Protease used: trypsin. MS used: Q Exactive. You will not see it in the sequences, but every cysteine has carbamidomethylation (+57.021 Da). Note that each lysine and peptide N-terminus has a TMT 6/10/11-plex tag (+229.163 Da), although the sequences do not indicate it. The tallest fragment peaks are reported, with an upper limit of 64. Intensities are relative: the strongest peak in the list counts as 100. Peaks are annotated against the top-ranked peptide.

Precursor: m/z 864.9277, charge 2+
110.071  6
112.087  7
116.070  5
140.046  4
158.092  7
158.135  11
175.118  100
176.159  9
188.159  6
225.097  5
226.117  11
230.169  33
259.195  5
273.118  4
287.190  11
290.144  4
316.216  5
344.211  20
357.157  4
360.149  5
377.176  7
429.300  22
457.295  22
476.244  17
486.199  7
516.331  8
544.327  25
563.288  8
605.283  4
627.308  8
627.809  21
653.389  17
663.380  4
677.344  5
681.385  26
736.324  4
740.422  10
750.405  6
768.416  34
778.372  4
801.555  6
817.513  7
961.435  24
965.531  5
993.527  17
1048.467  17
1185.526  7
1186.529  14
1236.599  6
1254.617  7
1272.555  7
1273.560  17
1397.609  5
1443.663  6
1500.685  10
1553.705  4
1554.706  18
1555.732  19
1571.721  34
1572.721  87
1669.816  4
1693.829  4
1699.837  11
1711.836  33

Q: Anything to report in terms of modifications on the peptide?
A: Modifications to report: none.

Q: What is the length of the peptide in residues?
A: 14 amino acid residues.

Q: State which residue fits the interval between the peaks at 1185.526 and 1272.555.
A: A gap of 87.029 fits serine (S), residue mass 87.032.

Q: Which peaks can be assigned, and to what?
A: 175.118 = y(1), 290.144 = y(2), 377.176 = y(3), 476.244 = y(4), 605.283 = y(5), 736.324 = y(6), 961.435 = y(8), 1048.467 = y(9), 1185.526 = y(10), 1272.555 = y(11), 287.190 = b(1), 344.211 = b(2), 457.295 = b(3), 544.327 = b(4), 681.385 = b(5), 768.416 = b(6), 993.527 = b(8), 627.308 = b(10)++, 158.092 = y(1)-NH3, 273.118 = y(2)-NH3, 360.149 = y(3)-NH3, 663.380 = b(5)-H2O, 750.405 = b(6)-H2O, 259.195 = a(1), 316.216 = a(2), 429.300 = a(3), 516.331 = a(4), 653.389 = a(5), 740.422 = a(6), 965.531 = a(8), 225.097 = internal-SH, 226.117 = internal-PQ, 357.157 = internal-PQM, 486.199 = internal-PQME, 110.071 = imm(H), 112.087 = imm(R-NH3), 230.169 = whole tag

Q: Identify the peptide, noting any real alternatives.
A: GGLSHSPQMEVSDR
Reliability: high, 99%
Close rivals: none

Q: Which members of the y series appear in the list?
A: y1, y2, y3, y4, y5, y6, y8, y9, y10 and y11.

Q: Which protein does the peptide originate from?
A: SCP domain-containing protein (NEMVEDRAFT_v1g243143, A7S659), residues 72 to 85.